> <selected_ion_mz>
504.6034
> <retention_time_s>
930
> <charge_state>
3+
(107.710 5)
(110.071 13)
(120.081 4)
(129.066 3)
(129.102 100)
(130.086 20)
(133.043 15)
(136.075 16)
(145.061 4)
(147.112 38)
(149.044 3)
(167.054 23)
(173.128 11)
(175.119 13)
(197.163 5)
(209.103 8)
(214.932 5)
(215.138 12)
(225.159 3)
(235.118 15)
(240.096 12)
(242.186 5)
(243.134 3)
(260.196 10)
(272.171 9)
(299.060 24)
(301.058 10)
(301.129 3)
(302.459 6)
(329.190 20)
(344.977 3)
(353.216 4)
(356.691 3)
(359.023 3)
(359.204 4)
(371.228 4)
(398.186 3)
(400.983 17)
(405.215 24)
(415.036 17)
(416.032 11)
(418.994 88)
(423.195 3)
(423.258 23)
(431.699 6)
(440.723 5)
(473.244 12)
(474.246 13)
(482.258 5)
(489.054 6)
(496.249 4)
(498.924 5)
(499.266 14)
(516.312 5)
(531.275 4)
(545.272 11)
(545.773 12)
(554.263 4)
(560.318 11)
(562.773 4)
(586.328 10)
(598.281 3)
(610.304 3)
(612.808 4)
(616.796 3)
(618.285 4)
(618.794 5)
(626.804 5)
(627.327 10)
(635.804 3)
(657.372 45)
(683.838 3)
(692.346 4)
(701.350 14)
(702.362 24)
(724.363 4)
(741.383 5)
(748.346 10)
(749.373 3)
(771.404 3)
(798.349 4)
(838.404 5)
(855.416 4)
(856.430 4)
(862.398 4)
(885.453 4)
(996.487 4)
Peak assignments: y_1-H2O+ = 129.102, y_5+ = 657.372, y_1+ = 147.112, y_3+ = 423.258, y_1-NH3+ = 130.086, y_5++ = 329.190, imm. Y = 136.075, imm. H = 110.071, b_9++ isotope = 545.773, y_4+ = 560.318, b_9++ = 545.272, y_2+ = 260.196, b_4-NH3+ = 482.258, b_2+ = 242.186, b_7-NH3+ = 838.404, precursor-NH3+++ = 498.924, b_10++ = 626.804, b_6+ = 741.383, b_3-H2O+ = 353.216, b_10-NH3++ = 618.285, y_8-NH3+ = 996.487, y_9-NH3++ = 562.773, y_7+ = 885.453, b_7+ = 855.416, y_11++ = 692.346, b_3+ = 371.228, b_6-NH3+ = 724.363, y_11-NH3++ = 683.838, y_10++ = 635.804, b_2-NH3+ = 225.159, y_6+ = 771.404
Top hit: KLEQQNNPHYLK
ID confidence: near certain
Formula: C67H106N20O20
Error: -0.6 ppm
Bonds covered: 10 of 11
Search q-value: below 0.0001
Neutral mass: 1510.788 Da
Likely co-fragmented peptide: SGC(cam)DLNSPR (2+, m/z 503.22): b_2+ = 145.061, y_1+ = 175.119, y_2+ = 272.171, y_3+ = 359.204, y_4+ = 473.244, y_5+ = 586.328, y_6+ = 701.350

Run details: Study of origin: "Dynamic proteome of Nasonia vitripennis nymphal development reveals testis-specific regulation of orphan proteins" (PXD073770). Sample: Nasonia vitripennis. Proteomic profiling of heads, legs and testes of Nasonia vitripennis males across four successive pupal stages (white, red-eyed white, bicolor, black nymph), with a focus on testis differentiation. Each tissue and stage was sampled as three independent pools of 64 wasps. Proteins were cut into peptides with trypsin. The mass spectrometer used for acquisition was Q Exactive HF.